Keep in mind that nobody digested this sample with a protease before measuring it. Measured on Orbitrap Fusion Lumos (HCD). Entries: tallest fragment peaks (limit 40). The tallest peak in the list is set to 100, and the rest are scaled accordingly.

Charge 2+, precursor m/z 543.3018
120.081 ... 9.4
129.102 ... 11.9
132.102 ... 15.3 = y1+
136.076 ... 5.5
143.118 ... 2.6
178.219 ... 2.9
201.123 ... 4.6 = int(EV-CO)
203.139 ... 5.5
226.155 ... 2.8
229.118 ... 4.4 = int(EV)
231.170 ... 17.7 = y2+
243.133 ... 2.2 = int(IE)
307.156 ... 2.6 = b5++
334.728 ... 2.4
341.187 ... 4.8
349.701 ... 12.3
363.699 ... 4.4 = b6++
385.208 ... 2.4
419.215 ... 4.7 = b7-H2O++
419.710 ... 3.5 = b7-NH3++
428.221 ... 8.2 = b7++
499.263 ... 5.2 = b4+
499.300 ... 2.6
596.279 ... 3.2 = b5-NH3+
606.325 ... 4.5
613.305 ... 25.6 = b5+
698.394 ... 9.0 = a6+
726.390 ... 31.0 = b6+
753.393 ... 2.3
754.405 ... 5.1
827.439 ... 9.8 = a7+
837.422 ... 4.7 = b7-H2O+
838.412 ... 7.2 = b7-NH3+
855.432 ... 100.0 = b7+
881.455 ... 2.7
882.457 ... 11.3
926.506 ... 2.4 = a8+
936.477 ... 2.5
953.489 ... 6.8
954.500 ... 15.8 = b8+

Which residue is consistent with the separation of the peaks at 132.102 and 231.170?
The step is 99.068; valine (V) has residue mass 99.068 and matches it.

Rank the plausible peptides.
1. QRVDNIEVL (0.99)

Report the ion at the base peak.
Identity of m/z 855.432: b7+ - the first 7 residues (QRVDNIE), charge 1+.